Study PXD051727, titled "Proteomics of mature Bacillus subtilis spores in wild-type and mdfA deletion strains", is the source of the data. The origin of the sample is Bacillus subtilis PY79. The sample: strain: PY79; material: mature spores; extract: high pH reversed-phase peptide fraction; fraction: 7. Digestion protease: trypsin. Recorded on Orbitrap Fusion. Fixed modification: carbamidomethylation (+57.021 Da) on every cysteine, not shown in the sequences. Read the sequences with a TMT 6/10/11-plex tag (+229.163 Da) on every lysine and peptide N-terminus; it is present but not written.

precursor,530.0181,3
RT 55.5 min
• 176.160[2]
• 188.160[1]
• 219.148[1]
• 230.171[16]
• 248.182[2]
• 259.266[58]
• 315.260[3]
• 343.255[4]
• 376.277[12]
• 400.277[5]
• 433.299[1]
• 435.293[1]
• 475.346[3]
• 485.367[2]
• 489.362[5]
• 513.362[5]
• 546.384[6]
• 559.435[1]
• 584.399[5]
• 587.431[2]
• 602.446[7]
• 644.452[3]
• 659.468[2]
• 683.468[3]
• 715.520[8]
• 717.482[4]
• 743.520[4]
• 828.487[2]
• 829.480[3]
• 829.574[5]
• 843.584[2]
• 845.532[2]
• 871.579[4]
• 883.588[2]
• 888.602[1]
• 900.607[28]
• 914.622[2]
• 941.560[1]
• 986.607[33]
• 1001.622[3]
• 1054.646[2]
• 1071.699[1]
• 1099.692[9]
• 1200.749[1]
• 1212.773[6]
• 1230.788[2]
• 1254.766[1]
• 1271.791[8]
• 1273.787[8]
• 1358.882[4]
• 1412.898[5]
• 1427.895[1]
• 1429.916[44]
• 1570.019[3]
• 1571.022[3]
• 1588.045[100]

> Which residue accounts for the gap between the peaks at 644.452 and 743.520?
Subtraction gives 99.068, which matches the residue mass of valine (V) (99.068).

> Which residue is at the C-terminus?
The residue is lysine (K).

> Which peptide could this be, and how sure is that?
KGVQDLLK (0.99)

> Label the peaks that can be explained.
tag ion (230.171) | y1 (376.277) | y2 (489.362) | a1 (559.435) | b1 (587.431) | y3 (602.446) | b2 (644.452) | a3 (715.520) | b3 (743.520) | a4 (843.584) | y5 (845.532) | b4 (871.579) | b5 (986.607) | y7 (1001.622) | a6 (1071.699) | b6 (1099.692) | b7 (1212.773) | prec (1588.045)